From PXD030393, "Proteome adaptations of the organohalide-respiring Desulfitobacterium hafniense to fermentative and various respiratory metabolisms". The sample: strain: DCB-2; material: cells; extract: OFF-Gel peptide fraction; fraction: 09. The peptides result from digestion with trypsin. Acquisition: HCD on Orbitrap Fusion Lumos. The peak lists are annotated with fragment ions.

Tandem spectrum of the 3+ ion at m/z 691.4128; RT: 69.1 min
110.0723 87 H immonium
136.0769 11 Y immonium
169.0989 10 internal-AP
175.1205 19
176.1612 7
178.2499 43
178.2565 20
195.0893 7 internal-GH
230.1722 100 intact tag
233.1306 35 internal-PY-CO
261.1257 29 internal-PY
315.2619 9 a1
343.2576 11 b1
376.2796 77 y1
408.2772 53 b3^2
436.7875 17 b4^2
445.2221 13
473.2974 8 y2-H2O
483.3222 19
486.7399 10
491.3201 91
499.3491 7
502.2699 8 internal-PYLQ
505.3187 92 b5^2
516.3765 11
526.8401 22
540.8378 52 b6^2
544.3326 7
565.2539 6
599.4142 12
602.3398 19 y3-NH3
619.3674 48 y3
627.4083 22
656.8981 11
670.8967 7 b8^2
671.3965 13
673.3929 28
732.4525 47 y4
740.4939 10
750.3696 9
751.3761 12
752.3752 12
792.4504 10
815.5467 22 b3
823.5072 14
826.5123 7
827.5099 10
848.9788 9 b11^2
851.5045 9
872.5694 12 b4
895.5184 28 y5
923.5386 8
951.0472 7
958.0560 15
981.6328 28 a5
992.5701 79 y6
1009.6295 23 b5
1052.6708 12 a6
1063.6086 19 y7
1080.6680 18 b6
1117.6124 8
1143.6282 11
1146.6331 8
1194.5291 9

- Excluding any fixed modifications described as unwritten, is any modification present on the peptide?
  Yes, the peptide carries a TMT 6/10/11-plex tag on the N-terminus, a TMT 6/10/11-plex tag on K2 and a TMT 6/10/11-plex tag on K12.

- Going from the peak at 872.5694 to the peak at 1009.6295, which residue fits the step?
  The observed gap, 137.0601, agrees with the residue mass of histidine (H), 137.0589.

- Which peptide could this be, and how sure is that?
  (+229.16)-IK(+229.16)DGHAPYLQDK(+229.16)
Chance of being right: 0.99

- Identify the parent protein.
  Adenine deaminase (ade, B8FPU4), residues 194 to 205.